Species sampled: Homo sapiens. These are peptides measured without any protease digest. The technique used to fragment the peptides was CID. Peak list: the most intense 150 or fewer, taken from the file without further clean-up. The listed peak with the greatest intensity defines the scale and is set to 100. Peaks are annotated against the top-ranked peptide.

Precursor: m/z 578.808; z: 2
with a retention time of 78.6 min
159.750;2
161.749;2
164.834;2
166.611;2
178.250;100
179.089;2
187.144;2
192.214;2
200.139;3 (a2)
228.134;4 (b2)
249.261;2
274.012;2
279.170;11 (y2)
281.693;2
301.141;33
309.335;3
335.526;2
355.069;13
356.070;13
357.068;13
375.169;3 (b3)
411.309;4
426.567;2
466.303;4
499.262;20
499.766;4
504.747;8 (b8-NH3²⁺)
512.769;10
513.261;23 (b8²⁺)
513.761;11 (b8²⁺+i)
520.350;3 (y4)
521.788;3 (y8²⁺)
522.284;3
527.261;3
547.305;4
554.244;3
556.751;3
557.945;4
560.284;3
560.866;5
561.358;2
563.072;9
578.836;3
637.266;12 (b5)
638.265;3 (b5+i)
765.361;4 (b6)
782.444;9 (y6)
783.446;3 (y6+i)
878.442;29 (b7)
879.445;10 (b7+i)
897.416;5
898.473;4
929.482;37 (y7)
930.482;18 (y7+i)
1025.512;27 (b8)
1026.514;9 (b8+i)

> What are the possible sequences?
NIM(ox)DFKLFL, firm, 99%

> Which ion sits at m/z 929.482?
m/z 929.482 represents y7, namely the last 7 residues (MDFKLFL), charge 1+.

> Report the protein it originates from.
Nuclear envelope integral membrane protein 2 (NEMP2, A6NFY4), residues 148 to 156.

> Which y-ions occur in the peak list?
y2, y4, y6, y7 and y8.